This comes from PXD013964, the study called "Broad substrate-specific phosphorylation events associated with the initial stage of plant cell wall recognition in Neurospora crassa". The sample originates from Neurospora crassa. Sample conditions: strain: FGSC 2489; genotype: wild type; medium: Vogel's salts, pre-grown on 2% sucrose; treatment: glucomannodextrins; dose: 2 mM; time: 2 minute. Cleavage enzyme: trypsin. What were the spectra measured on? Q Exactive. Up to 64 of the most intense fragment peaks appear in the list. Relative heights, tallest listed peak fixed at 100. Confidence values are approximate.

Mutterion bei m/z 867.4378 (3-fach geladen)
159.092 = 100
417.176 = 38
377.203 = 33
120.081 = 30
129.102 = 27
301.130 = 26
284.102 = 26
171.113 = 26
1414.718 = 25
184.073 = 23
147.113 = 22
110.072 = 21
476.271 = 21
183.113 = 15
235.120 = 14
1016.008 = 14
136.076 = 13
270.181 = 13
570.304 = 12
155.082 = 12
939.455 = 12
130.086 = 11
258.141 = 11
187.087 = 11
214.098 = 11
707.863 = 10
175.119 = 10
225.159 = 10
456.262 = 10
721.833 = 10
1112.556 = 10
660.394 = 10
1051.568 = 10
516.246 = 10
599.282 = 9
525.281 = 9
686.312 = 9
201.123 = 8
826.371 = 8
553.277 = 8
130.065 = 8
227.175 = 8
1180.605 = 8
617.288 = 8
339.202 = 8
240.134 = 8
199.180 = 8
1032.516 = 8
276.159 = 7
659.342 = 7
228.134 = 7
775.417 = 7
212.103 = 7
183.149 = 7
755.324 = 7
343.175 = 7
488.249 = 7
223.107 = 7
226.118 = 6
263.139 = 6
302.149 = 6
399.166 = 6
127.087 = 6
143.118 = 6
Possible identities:
1. IGVWNPGFDVTPHEYIDAIVTEK [99%]
Chemical formula: C121H178N28O36 | Calculated monoisotopic mass: 2599.2959 Da | Cleavages seen: 14 of 22 | From protein: Methylthioribose-1-phosphate isomerase (mri-1, Q7S4G7) | Protein positions: 344-366 | Residues whose order the peaks leave open: I1-G2, P6-T11, Y15-I16, A18-I19
Explained peaks: 147.113 = y1 +K | 276.159 = y2 +E | 377.203 = y3 +T | 476.271 = y4 +V | 660.394 = y6 +AI | 775.417 = y7 +D | 1051.568 = y9 +YI | 1180.605 = y10 +E | 659.342 = y11²⁺ +H | 1414.718 = y12 +P | 707.863 = y12²⁺ | 1016.008 = y18²⁺ | 171.113 = b2 +IG | 270.181 = b3 +V | 456.262 = b4 +W | 570.304 = b5 +N | 1112.556 = b20²⁺ | 129.102 = y1-H2O | 130.086 = y1-NH3 | 258.141 = y2-H2O | 553.277 = b5-NH3 | 143.118 = a2 | 127.087 = int. PG-CO | 155.082 = int. PG | 183.113 = int. VT-H2O | 201.123 = int. VT | 212.103 = int. NP | 235.120 = int. PH | 301.130 = int. WN | 302.149 = int. PGF | 343.175 = int. GVW | 417.176 = int. PGFD | 516.246 = int. PGFDV | 110.072 = imm(H) | 120.081 = imm(F) | 136.076 = imm(Y) | 159.092 = imm(W)